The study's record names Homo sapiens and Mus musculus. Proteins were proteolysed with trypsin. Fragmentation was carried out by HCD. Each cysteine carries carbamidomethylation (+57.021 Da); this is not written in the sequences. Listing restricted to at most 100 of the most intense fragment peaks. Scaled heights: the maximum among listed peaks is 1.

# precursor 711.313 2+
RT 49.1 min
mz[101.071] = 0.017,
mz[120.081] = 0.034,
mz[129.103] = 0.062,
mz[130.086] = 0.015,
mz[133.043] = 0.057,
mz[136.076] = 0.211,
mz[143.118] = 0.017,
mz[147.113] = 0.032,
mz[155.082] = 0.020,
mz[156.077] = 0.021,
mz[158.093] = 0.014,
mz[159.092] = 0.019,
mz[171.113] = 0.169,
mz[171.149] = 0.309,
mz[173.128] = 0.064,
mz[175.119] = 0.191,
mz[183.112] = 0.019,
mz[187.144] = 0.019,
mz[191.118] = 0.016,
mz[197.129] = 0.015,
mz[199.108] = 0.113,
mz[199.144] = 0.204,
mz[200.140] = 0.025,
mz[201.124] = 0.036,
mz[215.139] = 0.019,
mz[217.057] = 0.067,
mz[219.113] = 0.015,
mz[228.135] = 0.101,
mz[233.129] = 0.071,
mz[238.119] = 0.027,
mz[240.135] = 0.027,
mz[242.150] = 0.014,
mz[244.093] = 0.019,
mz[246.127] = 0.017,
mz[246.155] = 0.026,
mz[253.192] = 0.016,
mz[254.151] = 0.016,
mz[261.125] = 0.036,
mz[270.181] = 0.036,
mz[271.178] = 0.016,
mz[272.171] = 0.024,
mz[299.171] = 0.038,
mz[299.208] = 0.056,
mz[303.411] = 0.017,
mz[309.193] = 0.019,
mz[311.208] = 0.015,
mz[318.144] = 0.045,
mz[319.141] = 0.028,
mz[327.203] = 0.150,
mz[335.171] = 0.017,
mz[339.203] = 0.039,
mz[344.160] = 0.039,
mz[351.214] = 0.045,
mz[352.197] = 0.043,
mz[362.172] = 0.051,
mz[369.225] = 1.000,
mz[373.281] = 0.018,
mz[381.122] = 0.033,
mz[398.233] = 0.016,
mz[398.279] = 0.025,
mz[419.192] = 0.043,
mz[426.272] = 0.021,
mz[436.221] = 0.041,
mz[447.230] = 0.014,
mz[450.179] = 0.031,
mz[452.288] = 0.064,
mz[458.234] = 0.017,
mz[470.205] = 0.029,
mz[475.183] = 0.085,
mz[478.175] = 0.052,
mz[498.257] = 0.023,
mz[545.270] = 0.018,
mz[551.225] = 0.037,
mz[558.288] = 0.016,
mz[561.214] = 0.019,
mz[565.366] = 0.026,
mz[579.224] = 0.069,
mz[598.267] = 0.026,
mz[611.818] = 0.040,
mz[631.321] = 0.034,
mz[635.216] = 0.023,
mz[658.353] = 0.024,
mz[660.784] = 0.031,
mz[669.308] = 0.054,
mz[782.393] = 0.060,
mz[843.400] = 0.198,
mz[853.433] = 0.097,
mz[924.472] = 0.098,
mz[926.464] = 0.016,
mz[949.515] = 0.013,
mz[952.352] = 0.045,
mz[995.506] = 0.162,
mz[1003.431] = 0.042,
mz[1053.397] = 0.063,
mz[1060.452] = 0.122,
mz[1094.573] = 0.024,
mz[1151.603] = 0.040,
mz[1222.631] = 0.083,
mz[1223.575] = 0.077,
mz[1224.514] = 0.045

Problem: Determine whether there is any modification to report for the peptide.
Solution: No, none to report.

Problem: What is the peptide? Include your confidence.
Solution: TPYGCPDFDPPR
Reliability: firm

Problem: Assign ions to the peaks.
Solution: 120.081 [imm F] | 133.043 [imm C(cam)] | 136.076 [imm Y] | 158.093 [y1-17] | 171.113 [a2] | 175.119 [y1] | 199.108 [b2] | 233.129 [internal-PY-28] | 261.125 [internal-PY] | 272.171 [y2] | 318.144 [internal-PYG] | 344.160 [b3-18] | 351.214 [y3-18] | 352.197 [y3-17] | 362.172 [b3] | 369.225 [y3] | 381.122 [internal-YGC] | 419.192 [b4] | 475.183 [internal-PDFD] | 478.175 [internal-PYGC] | 551.225 [a5] | 561.214 [b5-18] | 579.224 [b5] | 631.321 [y5] | 660.784 [y11^2] | 843.400 [y7] | 1003.431 [y8] | 1053.397 [b9] | 1060.452 [y9]

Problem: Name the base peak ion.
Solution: The peak at m/z 369.225 belongs to y3, i.e. the last 3 residues (PPR), charge 1+.